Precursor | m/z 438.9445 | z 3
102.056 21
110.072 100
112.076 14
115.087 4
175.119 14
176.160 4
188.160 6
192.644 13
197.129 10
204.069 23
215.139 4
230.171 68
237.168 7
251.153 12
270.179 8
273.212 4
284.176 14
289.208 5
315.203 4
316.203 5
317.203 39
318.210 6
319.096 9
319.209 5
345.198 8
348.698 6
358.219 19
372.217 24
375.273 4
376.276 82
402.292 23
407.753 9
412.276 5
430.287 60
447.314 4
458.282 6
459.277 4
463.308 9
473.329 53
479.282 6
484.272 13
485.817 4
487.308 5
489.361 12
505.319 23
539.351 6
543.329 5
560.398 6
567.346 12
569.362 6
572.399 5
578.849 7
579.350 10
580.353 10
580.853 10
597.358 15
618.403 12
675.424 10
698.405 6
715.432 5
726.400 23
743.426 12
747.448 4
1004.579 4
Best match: [+229.1629]-DRLEVPK[+229.1629]
P(correct): 99%
Chemical formula: C53[13C]8H105N13[15N]2O16; Monoisotopic mass: 1313.8073 Da; Bonds covered: 5 of 6; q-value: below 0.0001; Precursor neutral mass: 1313.812 Da; Order taken from the database: L3-E4
Annotated peaks: {"102.056": "imm E", "230.171": "whole tag", "237.168": "y2^2", "251.153": "b2^2", "317.203": "a1", "345.198": "b1", "372.217": "b4^2", "376.276": "y1", "473.329": "y2", "484.272": "b2-NH3", "485.817": "y6^2", "572.399": "y3", "597.358": "b3-NH3", "715.432": "a4", "726.400": "b4-NH3", "743.426": "b4"}

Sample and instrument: Sample organism: Mus musculus. Conditions of this sample: material: skeletal muscle. Digested with trypsin. Instrument = Q Exactive HF.